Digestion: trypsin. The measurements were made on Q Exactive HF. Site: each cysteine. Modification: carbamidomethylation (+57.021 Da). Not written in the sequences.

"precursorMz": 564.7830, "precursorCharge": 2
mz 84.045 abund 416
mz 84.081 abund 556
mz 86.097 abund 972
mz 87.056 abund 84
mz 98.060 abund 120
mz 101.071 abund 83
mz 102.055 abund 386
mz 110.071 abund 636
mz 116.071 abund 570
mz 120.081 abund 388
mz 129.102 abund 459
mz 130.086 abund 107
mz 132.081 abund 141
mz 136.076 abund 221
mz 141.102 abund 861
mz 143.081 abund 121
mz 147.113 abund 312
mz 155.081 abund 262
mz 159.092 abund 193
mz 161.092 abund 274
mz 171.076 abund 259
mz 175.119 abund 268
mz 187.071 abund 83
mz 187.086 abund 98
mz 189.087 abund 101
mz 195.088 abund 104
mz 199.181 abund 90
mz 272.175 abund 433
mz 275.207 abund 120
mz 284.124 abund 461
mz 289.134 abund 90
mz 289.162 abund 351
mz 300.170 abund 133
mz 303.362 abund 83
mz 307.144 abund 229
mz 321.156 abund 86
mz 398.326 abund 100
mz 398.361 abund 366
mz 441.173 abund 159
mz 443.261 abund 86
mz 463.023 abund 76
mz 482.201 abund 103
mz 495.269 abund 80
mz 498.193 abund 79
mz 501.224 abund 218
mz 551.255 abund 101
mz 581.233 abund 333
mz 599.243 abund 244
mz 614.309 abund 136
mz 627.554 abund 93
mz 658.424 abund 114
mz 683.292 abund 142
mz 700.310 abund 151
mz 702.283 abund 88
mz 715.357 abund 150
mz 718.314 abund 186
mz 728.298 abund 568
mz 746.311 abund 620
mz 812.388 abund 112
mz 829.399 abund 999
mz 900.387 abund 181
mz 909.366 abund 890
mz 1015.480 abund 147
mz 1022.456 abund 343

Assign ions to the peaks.
147.113 [y1 +K], 307.144 [y2 +C], 501.224 [y4 +GH], 614.309 [y5 +L], 715.357 [y6 +T], 829.399 [y7 +N], 1015.480 [y8 +W], 300.170 [b2 +LW], 129.102 [y1-H2O], 130.086 [y1-NH3], 289.134 [y2-H2O], 272.175 [a2], 84.081 [imm. K-NH3], 86.097 [imm. L/I], 87.056 [imm. N], 110.071 [imm. H], 159.092 [imm. W]

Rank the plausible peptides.
1. LWNTLGHCK 0.99

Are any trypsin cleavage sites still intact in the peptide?
Zero missed sites.